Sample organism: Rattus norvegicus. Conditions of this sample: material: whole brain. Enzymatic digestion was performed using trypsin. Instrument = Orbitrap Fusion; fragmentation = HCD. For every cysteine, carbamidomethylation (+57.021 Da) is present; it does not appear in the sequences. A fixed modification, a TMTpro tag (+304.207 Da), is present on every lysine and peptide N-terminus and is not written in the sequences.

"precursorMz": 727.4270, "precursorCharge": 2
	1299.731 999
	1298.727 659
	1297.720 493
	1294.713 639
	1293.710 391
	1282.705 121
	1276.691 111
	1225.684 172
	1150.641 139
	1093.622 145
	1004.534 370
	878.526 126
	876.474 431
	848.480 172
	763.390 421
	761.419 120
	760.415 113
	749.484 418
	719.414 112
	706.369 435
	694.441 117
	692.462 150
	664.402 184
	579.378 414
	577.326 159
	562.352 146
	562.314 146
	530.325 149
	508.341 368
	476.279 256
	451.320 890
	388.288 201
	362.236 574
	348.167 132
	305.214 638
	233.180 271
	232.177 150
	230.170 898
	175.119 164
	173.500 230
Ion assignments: [(451.320, "y1 +K"), (508.341, "y2 +G"), (694.441, "y4 +SV"), (362.236, "b1 +G"), (530.325, "b3 +PA"), (760.415, "b5 +TE"), (305.214, "intact tag")]
Putative peptide: GPATESVGK (confidence 99%)
Chemical formula: C51[13C]14H110N12[15N]4O20
Theoretical neutral mass: 1452.8433 Da
Bond coverage: 5 of 8
Protein: WD repeat-containing protein 7 (Wdr7, Q9ERH3)
Protein positions: 869-877
Protein's organism: Rattus norvegicus
Precursor neutral mass: 1452.839 Da
Stretches of unproven order: P2-A3, T4-E5, S6-V7
Likely also present: GNTEGLQK (2+, m/z 727.93): b2 476.279, b3 577.326, y2 579.378, y3 692.462, b4 706.369, y4 749.484, b5 763.390, b6 876.474, y5 878.526, b7 1004.534, y7 1093.622